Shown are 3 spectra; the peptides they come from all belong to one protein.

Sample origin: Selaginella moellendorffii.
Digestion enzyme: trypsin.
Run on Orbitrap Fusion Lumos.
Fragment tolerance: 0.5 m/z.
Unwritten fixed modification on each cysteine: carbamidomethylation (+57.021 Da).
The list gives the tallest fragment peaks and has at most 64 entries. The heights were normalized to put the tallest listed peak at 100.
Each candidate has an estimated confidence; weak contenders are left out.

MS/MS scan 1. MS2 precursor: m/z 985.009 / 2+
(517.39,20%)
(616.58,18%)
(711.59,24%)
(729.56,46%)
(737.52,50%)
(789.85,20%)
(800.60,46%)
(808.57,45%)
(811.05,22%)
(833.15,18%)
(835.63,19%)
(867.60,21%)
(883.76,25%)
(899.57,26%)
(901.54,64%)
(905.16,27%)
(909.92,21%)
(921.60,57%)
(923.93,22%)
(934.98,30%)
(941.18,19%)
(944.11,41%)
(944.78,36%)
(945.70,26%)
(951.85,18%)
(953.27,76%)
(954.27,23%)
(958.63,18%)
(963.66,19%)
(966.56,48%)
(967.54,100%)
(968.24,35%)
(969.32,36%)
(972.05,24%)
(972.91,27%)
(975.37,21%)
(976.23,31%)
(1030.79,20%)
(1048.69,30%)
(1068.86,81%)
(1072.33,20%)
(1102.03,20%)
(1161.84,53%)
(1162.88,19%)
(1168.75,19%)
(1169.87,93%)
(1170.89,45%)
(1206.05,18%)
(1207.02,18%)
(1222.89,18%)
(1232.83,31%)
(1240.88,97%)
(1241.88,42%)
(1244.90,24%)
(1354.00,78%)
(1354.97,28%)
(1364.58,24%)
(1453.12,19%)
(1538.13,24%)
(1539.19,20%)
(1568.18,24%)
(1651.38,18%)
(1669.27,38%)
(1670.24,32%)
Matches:
1. YHTDVLATFIATAM[+15.9949]SIAK | 99%
Assignments:
517.39	b4
616.58	b5
711.59	b6-18
729.56	b6
737.52	y7
800.60	b7
808.57	y8
883.76	b8-18
901.54	b8
921.60	y9
976.23	prec-18^2+
1030.79	b9-18
1048.69	b9
1068.86	y10
1161.84	b10
1162.88	b10 isotope
1169.87	y11
1170.89	y11 isotope
1222.89	y12-18
1232.83	b11
1240.88	y12
1241.88	y12 isotope
1354.00	y13
1354.97	y13 isotope
1453.12	y14
1568.18	y15
1669.27	y16
1670.24	y16 isotope

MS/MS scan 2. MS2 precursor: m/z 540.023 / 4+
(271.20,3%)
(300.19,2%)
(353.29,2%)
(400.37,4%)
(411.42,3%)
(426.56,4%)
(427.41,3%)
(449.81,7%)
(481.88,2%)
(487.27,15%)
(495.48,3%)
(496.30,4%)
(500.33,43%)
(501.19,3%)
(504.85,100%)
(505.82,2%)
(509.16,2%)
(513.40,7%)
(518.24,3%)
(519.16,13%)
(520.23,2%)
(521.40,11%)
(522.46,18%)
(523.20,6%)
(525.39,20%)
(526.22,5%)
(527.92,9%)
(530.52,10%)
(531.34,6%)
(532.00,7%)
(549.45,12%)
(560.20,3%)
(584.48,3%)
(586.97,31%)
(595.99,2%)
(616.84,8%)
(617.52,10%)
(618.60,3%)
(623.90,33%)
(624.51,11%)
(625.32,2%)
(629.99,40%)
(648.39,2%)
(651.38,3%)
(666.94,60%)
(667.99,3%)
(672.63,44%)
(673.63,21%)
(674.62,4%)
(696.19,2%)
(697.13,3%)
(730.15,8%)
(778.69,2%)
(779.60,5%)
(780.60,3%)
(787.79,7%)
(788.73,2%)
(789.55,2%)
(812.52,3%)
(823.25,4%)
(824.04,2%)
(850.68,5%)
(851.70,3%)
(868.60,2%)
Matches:
1. AAQEIADIINGHINPSKDNH | 99%
Assignments:
271.20	b3
487.27	y13^3+
525.39	y14^3+
586.97	y16^3+
616.84	y11^2+
617.52	b12^2+
629.99	y17^3+ or b18^3+
672.63	y18^3+
812.52	b8

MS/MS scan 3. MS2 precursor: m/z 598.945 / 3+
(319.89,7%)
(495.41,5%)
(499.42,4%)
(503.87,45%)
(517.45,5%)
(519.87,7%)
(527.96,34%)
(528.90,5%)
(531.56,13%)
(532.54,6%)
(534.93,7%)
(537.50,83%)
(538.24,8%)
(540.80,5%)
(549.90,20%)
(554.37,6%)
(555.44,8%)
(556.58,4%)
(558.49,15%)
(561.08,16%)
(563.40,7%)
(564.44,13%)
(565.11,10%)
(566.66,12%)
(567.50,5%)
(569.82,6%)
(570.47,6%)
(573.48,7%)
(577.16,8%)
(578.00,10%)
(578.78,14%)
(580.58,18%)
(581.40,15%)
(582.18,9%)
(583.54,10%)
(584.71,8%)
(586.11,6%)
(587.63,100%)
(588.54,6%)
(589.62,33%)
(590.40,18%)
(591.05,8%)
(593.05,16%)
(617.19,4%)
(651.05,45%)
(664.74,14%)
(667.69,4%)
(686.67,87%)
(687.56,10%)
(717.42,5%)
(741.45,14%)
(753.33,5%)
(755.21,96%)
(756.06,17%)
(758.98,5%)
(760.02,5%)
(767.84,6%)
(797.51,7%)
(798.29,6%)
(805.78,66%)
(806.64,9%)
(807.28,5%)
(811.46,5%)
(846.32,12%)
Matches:
1. NATHAMDSTVEGSYRR | 99%
Assignments:
503.87	y13^3+
527.96	y9^2+
537.50	y14^3+
561.08	y15^3+
593.05	prec-18^3+
651.05	y11^2+
686.67	y12^2+
741.45	b7
755.21	y13^2+
805.78	y14^2+

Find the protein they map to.
Uncharacterized protein (SELMODRAFT_428388, D8T2M9).

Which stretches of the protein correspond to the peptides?
YHTDVLATFIATAMSIAK (78-95), NATHAMDSTVEGSYRR (176-191), AAQEIADIINGHINPSKDNH (260-279).

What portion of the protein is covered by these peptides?
Residue count: 54 covered of 279 total (19%).